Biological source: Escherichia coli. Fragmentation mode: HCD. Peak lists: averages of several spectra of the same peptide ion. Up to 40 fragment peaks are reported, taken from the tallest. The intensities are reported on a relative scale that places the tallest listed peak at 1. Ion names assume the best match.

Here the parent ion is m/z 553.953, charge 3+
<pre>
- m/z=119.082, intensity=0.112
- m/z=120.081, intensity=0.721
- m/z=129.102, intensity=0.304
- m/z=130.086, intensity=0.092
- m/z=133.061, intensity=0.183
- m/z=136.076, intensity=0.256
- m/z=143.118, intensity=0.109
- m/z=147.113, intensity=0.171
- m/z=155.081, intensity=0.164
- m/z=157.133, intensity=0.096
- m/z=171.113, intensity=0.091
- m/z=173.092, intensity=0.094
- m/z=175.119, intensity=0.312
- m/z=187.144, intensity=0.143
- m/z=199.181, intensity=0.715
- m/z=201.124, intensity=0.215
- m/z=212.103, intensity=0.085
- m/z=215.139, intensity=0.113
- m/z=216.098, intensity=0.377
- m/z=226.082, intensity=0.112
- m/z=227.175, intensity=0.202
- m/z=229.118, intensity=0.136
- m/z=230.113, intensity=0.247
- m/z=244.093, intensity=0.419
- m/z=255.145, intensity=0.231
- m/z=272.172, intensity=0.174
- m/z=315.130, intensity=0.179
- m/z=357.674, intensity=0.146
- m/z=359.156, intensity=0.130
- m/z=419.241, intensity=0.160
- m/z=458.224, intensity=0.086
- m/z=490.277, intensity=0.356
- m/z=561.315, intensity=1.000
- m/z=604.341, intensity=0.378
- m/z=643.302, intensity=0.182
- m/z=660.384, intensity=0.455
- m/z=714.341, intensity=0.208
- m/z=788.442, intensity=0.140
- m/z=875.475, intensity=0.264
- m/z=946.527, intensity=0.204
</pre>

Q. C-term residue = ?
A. Arginine, R.

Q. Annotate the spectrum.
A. 175.12 is y1, 272.17 is y2, 419.24 is y3, 490.28 is y4, 561.32 is y5, 660.38 is y6, 788.44 is y7, 875.48 is y8, 230.11 is b2, 359.16 is b3, 458.22 is b4, 643.30 is b6, 714.34 is b7, 255.15 is y2-NH3, 212.10 is b2-H2O, 143.12 is VA-CO internal, 171.11 is VA internal, 201.12 is EV-CO internal, 216.10 is SQ internal, 229.12 is EV internal, 120.08 is Imm-F

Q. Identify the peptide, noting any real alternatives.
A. TQEVANAASQVAAFPR (0.99)

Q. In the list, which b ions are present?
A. b2, b3, b4, b6 and b7.

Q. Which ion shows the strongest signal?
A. m/z 561.315 is identified as y5, representing the last 5 residues (AAFPR), charge 1+.